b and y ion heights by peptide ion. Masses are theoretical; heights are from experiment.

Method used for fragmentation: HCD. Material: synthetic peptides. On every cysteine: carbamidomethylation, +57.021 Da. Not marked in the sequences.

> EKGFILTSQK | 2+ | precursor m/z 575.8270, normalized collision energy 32
147.113;23 y1,
258.145;22 b2,
275.171;10 y2,
315.166;8 b3,
362.203;34 y3,
462.235;6 b4,
463.251;50 y4,
511.306;24 y9(2+),
575.319;25 b5,
576.335;100 y5,
688.403;3 b6,
689.419;36 y6,
789.451;2 b7,
836.488;13 y7,
876.483;7 b8,
893.509;80 y8,
1004.541;2 b9,
1021.604;1 y9

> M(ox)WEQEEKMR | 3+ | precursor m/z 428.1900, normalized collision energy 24
175.119;10 y1,
217.631;2 y3(2+),
282.152;18 y4(2+),
306.159;17 y2,
334.122;7 b2,
346.673;2 y5(2+),
410.703;21 y6(2+),
434.254;19 y3,
463.165;2 b3,
475.224;100 y7(2+),
563.297;13 y4,
568.264;42 y8(2+),
692.340;11 y5,
720.266;2 b5,
820.398;7 y6,
949.441;3 y7

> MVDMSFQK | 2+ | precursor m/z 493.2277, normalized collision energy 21
147.113;3 y1,
231.116;35 b2,
275.171;1 y2,
346.143;8 b3,
422.240;2 y3,
427.707;1 y7(2+),
477.184;1 b4,
509.272;7 y4,
640.312;9 y5,
755.339;100 y6,
839.343;1 b7,
854.408;24 y7

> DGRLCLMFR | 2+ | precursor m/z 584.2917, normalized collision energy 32
173.056;2 b2,
175.119;19 y1,
322.187;4 y2,
329.157;3 b3,
420.217;2 y6(2+),
453.228;4 y3,
498.268;3 y7(2+),
526.778;100 y8(2+),
566.312;8 y4,
602.271;2 b5,
715.356;5 b6,
726.343;12 y5,
839.427;12 y6,
846.396;10 b7,
993.464;7 b8

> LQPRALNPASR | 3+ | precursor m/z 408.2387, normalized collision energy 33
175.119;18 y1,
215.624;4 y4(2+),
242.150;10 b2,
262.151;2 y2,
329.188;2 y6(2+),
333.188;4 y3,
430.241;11 y4,
491.283;100 y9(2+),
544.284;4 y5,
555.312;8 y10(2+),
728.405;4 y7

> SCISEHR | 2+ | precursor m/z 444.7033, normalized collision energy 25
175.119;13 y1,
248.070;76 b2,
312.178;18 y2,
321.172;7 y5(2+),
361.154;6 b3,
401.187;25 y6(2+),
441.220;11 y3,
448.186;2 b4,
528.253;96 y4,
641.337;100 y5,
714.288;3 b6,
801.367;2 y6

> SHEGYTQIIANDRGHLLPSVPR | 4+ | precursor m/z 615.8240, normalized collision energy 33
175.119;22 y1,
225.098;25 b2,
272.172;7 y2,
278.166;30 y5(2+),
354.141;10 b3,
371.240;8 y3,
402.170;7 b7(2+),
458.272;10 y4,
555.325;100 y5,
560.601;22 b15(3+),
566.341;7 y10(2+),
574.226;10 b5,
598.296;22 b16(3+),
668.409;10 y6,
675.273;14 b6,
680.876;9 y12(2+),
716.394;63 y13(2+),
730.375;7 b20(3+),
743.358;7 b13(2+),
772.936;77 y14(2+),
803.332;32 b7,
829.478;24 y15(2+),
840.398;27 b15(2+),
916.416;13 b8

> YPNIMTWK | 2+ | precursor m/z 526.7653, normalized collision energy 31
147.113;8 y1,
261.123;9 b2,
333.192;10 y2,
375.166;3 b3,
434.240;12 y3,
445.234;100 y7(2+),
488.250;2 b4,
565.280;17 y4,
619.291;1 b5,
678.364;15 y5,
720.339;1 b6,
792.407;41 y6,
889.460;36 y7

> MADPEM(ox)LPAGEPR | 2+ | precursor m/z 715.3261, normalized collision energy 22
203.085;7 b2,
272.172;16 y2,
318.112;15 b3,
458.236;4 y4,
544.207;2 b5,
556.774;100 y10(2+),
614.287;51 y11(2+),
626.326;44 y6,
649.806;3 y12(2+),
691.243;7 b6,
739.410;11 y7,
804.327;27 b7,
886.445;5 y8,
972.417;2 b9,
1015.488;1 y9,
1112.541;24 y10,
1158.481;7 b11,
1227.567;6 y11

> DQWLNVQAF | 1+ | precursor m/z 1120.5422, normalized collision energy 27
166.086;6 y1,
244.093;50 b2,
365.182;15 y3,
430.172;93 b3,
464.250;3 y4,
543.256;44 b4,
578.293;6 y5,
657.299;33 b5,
691.377;3 y6,
756.367;100 b6,
884.426;9 b7,
955.463;22 b8

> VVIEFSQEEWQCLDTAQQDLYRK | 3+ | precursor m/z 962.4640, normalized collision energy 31
147.113;9 y1,
199.144;100 b2,
303.214;8 y2,
312.228;24 b3,
441.271;19 b4,
466.277;11 y3,
579.361;21 y4,
619.312;6 y10(2+),
694.388;15 y5,
755.870;10 y12(2+),
819.899;9 y13(2+),
822.447;21 y6,
912.939;33 y14(2+),
950.505;23 y7,
977.460;20 y15(2+),
1021.543;19 y8,
1041.981;18 y16(2+),
1106.010;8 y17(2+),
1122.590;27 y9,
1149.526;37 y18(2+),
1223.061;33 y19(2+),
1237.617;27 y10,
1287.582;22 y20(2+),
1350.701;18 y11,
1510.732;23 y12,
1638.790;16 y13

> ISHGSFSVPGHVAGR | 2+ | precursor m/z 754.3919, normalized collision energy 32
175.119;7 y1,
232.140;3 y2,
303.178;6 y3,
338.182;9 b3,
395.204;7 b4,
402.246;4 y4,
482.236;9 b5,
596.326;4 y6,
629.304;8 b6,
654.334;44 y13(2+),
693.379;100 y7,
697.850;11 y14(2+),
792.448;13 y8,
815.405;10 b8,
879.480;22 y9,
1026.548;17 y10,
1113.580;20 y11,
1170.601;41 y12,
1307.660;4 y13

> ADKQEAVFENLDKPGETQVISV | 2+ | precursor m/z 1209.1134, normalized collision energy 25
205.118;8 y2,
315.166;10 b3,
443.225;34 b4,
545.329;5 y5,
572.267;37 b5,
643.305;41 b6,
742.373;100 b7,
886.429;5 b16(2+),
889.441;35 b8,
929.494;85 y9,
1000.982;30 b18(2+),
1018.484;38 b9,
1050.516;85 b19(2+),
1052.034;5 y19(2+),
1057.589;43 y10,
1107.058;88 b20(2+),
1132.527;19 b10,
1150.574;29 b21(2+),
1172.616;24 y11,
1173.595;12 y21(2+),
1245.611;18 b11,
1285.700;15 y12,
1360.638;46 b12,
1399.743;23 y13,
1488.733;42 b13,
1528.785;21 y14,
1675.854;49 y15,
1771.850;10 b16,
1774.922;14 y16,
1845.959;13 y17,
1872.897;5 b17,
1975.002;4 y18

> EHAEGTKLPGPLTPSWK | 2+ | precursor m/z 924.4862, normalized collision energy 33
147.113;6 y1,
267.109;47 b2,
333.192;21 y2,
338.146;40 b3,
420.224;5 y3,
467.188;19 b4,
517.277;100 y4,
524.210;4 b5,
618.325;14 y5,
625.258;7 b6,
666.351;7 b13(2+),
753.353;17 b7,
828.461;6 y7,
866.437;32 b8,
885.483;12 y8,
982.536;93 y9,
1095.620;23 y10,
1331.695;6 b13,
1381.784;12 y13